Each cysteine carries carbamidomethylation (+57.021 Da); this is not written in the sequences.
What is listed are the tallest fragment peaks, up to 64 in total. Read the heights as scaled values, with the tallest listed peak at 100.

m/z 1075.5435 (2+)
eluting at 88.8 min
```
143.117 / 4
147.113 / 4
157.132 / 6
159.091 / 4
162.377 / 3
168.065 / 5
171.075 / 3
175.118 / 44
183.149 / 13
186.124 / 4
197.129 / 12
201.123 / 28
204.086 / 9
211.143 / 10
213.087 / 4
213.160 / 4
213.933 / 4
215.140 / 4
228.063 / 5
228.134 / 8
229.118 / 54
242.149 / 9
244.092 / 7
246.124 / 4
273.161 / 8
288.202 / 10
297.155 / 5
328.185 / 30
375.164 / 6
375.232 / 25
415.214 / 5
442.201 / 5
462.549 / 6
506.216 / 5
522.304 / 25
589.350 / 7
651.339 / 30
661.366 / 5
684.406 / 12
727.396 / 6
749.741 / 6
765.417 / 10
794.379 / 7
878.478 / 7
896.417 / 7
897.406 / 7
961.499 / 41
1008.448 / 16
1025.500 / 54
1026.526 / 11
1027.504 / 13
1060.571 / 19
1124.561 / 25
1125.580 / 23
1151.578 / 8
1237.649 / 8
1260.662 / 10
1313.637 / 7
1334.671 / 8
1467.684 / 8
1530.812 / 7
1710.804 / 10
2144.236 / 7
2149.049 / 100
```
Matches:
1. VEVLDENNLVM(ox)NLEFSIR, confident
Elemental formula: C93H152N24O32S
Theoretical neutral mass: 2149.0725 Da
Matched intensity: 54%
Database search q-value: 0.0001
Source protein: Secreted phosphoprotein 24 (SPP2, Q13103)
Location: 71-88
Precursor neutral mass: 2149.072 Da
Annotated peaks:
175.118: y1
288.202: y2
375.232: y3
522.304: y4
651.339: y5
878.478: y7
1025.500: y8
1124.561: y9
1237.649: y10
961.499: y16++
229.118: b2
328.185: b3
1026.526: b9
1125.580: b10
1060.571: y9-CH4SO
1334.671: y11-NH3
896.417: b8-NH3
201.123: a2
213.160: int. VL
228.134: int. NL
244.092: int. EN

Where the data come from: Sample origin: Homo sapiens. Experimental condition: material: laser-microdissected glomeruli (FFPE kidney biopsy); clinical group: dense deposit disease. The proteins underwent trypsin digestion.